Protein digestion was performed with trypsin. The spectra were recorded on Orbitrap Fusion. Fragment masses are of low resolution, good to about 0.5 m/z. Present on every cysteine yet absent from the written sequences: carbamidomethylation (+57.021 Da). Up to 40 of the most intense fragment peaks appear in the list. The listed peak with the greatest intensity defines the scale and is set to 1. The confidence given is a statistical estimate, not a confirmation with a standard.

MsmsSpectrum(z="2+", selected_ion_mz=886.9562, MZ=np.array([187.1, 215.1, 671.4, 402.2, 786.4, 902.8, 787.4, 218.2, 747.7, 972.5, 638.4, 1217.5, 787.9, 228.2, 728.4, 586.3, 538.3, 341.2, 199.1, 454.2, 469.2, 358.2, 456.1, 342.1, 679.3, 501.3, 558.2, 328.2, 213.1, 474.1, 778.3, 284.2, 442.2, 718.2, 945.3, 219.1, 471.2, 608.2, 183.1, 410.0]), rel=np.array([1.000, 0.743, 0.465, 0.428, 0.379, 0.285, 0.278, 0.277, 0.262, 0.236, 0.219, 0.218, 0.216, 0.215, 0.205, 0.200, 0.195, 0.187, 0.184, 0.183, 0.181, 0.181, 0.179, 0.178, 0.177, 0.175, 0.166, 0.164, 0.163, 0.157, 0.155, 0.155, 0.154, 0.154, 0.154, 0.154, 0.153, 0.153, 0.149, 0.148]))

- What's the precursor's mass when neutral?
  1771.898 Da, calculated as (m/z − 1.00728) × 2.

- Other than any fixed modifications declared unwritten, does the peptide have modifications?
  No modification to report.

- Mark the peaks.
  a2+	187.1
b2+	215.1
y2+	218.2
b3+	328.2
y4+	402.2
b4+	442.2
y5+	501.3
y7+	671.4
y8+	786.4
y9+	972.5

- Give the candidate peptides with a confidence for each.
  TLLNDEDWDGLVALAK 99%

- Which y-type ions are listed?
  y2, y4, y5, y7, y8 and y9.

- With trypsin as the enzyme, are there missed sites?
  None present.